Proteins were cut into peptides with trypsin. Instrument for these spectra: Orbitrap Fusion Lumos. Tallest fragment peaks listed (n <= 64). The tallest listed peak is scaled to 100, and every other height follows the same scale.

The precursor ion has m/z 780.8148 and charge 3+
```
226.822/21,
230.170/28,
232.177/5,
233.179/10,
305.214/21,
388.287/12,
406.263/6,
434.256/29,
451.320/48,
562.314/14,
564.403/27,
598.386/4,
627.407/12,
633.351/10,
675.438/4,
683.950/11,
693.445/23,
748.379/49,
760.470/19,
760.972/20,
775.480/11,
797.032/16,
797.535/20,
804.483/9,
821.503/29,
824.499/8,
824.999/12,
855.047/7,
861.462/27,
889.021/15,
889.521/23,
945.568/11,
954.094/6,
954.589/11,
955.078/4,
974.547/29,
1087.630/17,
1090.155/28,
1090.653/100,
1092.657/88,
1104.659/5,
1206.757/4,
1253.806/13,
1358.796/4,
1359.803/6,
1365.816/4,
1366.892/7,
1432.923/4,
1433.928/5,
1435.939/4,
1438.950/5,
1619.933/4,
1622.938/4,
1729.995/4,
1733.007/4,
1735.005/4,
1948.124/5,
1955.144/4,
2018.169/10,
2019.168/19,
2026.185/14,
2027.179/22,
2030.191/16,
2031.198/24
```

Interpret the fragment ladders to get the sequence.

Since the precursor at m/z 780.8148 has charge 3+, its neutral mass is 2339.423 Da.

From a start of water plus a proton (19.018), the y ions read from the C-terminal end:
y1 451.320: +432.302 = K(+304.21)
y2 564.403: +113.083 = L/I
y3 693.445: +129.042 = E
y4 821.503: +128.058 = Q
y5 1253.806: +432.303 = K(+304.21)
y6 1366.892: +113.086 = L/I
From the last y ion up to MH+: 973.54 = an unassigned stretch

b series, read from the N-terminus, beginning at a proton (1.007):
b1 434.256: +433.249 = E with the terminal +304.21
b2 562.314: +128.058 = Q
b3 633.351: +71.037 = A
b4 748.379: +115.028 = D
b5 861.462: +113.083 = L/I
b6 974.547: +113.085 = L/I
b7 1087.630: +113.083 = L/I

It matches [+304.2071]-EQADLLLK[+304.2071]QELK[+304.2071], which is 2339.425 Da by calculation. The mass differences alone cannot distinguish L from I.

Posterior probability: 99%
Fragment assignments: cleaved tag at 305.21 | a1 at 406.26 | b1 at 434.26 | y1 at 451.32 | b2 at 562.31 | y2 at 564.40 | y5++ at 627.41 | b3 at 633.35 | y3-H2O at 675.44 | y6++ at 683.95 | y3 at 693.45 | b4 at 748.38 | b8++ at 760.47 | b8++ iso1 at 760.97 | y8++ at 797.03 | y8++ iso1 at 797.54 | y4-NH3 at 804.48 | y4 at 821.50 | b9++ at 824.50 | b9++ iso1 at 825.00 | b5 at 861.46 | b10++ at 889.02 | b10++ iso1 at 889.52 | b11++ at 945.57 | y11++ at 954.09 | y11++ iso1 at 954.59 | b6 at 974.55 | b7 at 1087.63 | y5 at 1253.81 | y6 at 1366.89